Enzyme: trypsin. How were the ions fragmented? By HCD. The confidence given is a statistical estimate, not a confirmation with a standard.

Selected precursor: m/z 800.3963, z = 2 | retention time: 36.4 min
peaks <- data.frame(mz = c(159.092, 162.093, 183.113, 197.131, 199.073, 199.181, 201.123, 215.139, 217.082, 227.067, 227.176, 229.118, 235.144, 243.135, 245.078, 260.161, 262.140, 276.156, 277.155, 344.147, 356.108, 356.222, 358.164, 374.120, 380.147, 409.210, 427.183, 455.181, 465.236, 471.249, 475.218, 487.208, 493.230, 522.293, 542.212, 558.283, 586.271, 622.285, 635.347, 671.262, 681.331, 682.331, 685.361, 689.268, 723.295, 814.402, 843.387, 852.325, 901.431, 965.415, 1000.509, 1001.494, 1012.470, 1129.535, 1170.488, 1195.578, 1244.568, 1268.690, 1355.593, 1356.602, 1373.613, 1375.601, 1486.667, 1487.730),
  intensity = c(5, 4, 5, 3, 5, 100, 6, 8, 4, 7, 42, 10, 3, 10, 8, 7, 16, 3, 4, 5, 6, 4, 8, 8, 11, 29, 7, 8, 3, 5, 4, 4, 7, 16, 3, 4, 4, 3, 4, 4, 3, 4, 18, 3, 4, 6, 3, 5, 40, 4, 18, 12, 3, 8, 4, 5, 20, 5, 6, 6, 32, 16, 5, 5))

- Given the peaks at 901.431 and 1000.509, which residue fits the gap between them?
  For a gap of 99.078, the match is valine (V), with residue mass 99.068.

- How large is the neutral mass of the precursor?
  Using (m/z − 1.00728) × 2, the mass is 1598.778 Da.

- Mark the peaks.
    262.140 y2+ +DK
  409.210 y3+ +F
  522.293 y4+ +I
  685.361 y5+ +Y
  814.402 y6+ +E
  901.431 y7+ +S
  1000.509 y8+ +V
  1129.535 y9+ +E
  1244.568 y10+ +D
  1373.613 y11+ +E
  227.176 b2+ +LL
  356.222 b3+ +E
  471.249 b4+ +D
  1355.593 y11-H2O+
  1356.602 y11-NH3+
  199.181 a2+
  199.073 int(SE-H2O)
  201.123 int(EV-CO)
  215.139 int(LE-CO)
  217.082 int(SE)
  227.067 int(ED-H2O)
  229.118 int(EV)
  243.135 int(LE)
  245.078 int(ED)
  277.155 int(YI)
  344.147 int(DEV)
  356.108 int(EDE-H2O)
  358.164 int(LED)
  374.120 int(EDE)
  380.147 int(SEY)
  487.208 int(LEDE)
  493.230 int(SEYI)

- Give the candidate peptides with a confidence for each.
  * LLEDEVSEYIFDK (confidence 0.99)

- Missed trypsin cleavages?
  No site was missed.

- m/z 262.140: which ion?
  The m/z 262.140 peak is y2+, meaning the last 2 residues (DK), charge 1+.

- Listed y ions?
  y2, y3, y4, y5, y6, y7, y8, y9, y10 and y11.